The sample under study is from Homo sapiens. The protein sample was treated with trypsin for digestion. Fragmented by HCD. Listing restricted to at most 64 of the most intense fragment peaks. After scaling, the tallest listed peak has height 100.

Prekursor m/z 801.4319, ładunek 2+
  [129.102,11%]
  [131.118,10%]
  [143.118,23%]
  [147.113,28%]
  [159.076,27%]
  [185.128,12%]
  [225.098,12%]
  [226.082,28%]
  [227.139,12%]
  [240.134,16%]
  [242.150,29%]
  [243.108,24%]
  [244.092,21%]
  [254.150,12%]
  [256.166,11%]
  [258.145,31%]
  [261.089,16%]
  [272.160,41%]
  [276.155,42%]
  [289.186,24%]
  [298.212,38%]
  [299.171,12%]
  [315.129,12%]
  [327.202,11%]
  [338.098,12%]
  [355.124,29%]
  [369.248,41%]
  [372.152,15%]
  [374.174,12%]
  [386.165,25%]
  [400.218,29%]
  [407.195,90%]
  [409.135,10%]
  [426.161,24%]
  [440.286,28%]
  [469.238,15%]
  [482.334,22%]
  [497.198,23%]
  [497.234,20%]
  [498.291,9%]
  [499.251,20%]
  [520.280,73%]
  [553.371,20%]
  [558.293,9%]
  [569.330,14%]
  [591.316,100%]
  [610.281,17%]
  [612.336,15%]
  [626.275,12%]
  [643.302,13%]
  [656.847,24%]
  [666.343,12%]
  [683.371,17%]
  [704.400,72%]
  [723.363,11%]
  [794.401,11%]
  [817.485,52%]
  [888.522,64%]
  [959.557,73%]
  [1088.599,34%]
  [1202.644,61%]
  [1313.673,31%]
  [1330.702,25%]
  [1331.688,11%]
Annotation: 147.113 (y1) | 276.155 (y2) | 407.195 (y3) | 520.280 (y4) | 591.316 (y5) | 704.400 (y6) | 817.485 (y7) | 888.522 (y8) | 959.557 (y9) | 1088.599 (y10) | 1202.644 (y11) | 1330.702 (y12) | 159.076 (b2) | 272.160 (b3) | 400.218 (b4) | 643.302 (b6) | 129.102 (y1-H2O) | 258.145 (y2-H2O) | 1313.673 (y12-NH3) | 656.847 (y12-H2O^2) | 254.150 (b3-H2O) | 497.234 (b5-NH3) | 626.275 (b6-NH3) | 185.128 (internal AL) | 226.082 (internal NE-H2O) | 242.150 (internal IQ) | 243.108 (internal QN) | 244.092 (internal NE) | 256.166 (internal AAL) | 261.089 (internal ME) | 298.212 (internal ALL) | 299.171 (internal GIQ) | 315.129 (internal NEA) | 369.248 (internal AALL) | 372.152 (internal QNE) | 374.174 (internal LME) | 386.165 (internal NEAA)
Peptide matches:
  TGIQNEAALLALMEK (99%)
Modifications: none; Chemical formula: C69H120N18O23S; Monoisotopic mass: 1600.8494 Da; Intensity explained: 74%; Bonds covered: 13 of 14; Protein: Probable RNA-binding protein 46 (RBM46, Q8TBY0); Location: 17-31; Species: Homo sapiens